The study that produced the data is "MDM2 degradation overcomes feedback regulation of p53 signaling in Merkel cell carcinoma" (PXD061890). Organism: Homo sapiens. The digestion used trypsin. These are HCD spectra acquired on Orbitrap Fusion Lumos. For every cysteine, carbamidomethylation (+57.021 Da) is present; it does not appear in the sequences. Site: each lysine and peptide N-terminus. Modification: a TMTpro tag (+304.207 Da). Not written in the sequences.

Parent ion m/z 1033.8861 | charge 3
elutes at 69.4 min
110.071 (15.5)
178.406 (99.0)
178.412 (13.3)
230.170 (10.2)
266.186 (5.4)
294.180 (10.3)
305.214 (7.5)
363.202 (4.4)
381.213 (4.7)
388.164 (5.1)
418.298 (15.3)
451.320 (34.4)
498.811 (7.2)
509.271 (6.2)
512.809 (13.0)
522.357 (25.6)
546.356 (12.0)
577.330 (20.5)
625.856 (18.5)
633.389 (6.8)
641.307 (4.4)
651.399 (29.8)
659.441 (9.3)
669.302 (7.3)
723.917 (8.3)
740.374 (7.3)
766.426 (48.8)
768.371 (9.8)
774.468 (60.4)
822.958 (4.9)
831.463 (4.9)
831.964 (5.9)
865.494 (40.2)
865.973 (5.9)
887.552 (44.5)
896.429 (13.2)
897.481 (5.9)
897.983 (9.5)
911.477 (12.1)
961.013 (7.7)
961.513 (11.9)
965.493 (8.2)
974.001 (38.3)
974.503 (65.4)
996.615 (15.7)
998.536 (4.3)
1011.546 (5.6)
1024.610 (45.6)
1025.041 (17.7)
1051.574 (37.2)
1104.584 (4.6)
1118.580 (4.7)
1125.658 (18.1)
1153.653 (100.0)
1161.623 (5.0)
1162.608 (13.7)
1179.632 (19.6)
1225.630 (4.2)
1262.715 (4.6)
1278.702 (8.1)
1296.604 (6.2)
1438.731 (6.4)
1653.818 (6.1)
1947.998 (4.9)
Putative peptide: LQLDLHEPPVSQCVQWVDEAK
Posterior probability: 99%
Mods: only the fixed ones; Molecular formula: C126[13C]14H221N31[15N]4O41S; Calculated mass: 3098.6356 Da; Precursor mass error: +0.3 ppm; Bonds covered: 18 of 20; Protein match: Lysine-specific demethylase 9 (RSBN1, Q5VWQ0); Residues: 634-654; Taxon: Homo sapiens; Observed mass: 3098.636 Da; Residues the ladder does not order: P9-V10, S11-Q12
Identified fragments:
m/z 451.320: y1
m/z 522.357: y2
m/z 651.399: y3
m/z 766.426: y4
m/z 865.494: y5
m/z 1051.574: y6
m/z 1179.632: y7
m/z 1278.702: y8
m/z 1438.731: y9
m/z 1653.818: y11
m/z 974.001: y14(2+)
m/z 418.298: b1
m/z 546.356: b2
m/z 659.441: b3
m/z 774.468: b4
m/z 887.552: b5
m/z 1024.610: b6
m/z 512.809: b6(2+)
m/z 1153.653: b7
m/z 577.330: b7(2+)
m/z 625.856: b8(2+)
m/z 723.917: b10(2+)
m/z 831.463: b12(2+)
m/z 911.477: b13(2+)
m/z 961.013: b14(2+)
m/z 1025.041: b15(2+)
m/z 633.389: y3-H2O
m/z 1161.623: y7-H2O
m/z 1162.608: y7-NH3
m/z 965.493: y14-NH3(2+)
m/z 996.615: a6
m/z 1125.658: a7
m/z 294.180: internal-PPV
m/z 381.213: internal-PPVS
m/z 388.164: internal-QCV
m/z 509.271: internal-PPVSQ
m/z 669.302: internal-PPVSQC
m/z 110.071: immonium H
m/z 305.214: cleaved tag
m/z 831.964: b12(2+)+i
m/z 961.513: b14(2+)+i
m/z 974.503: y14(2+)+i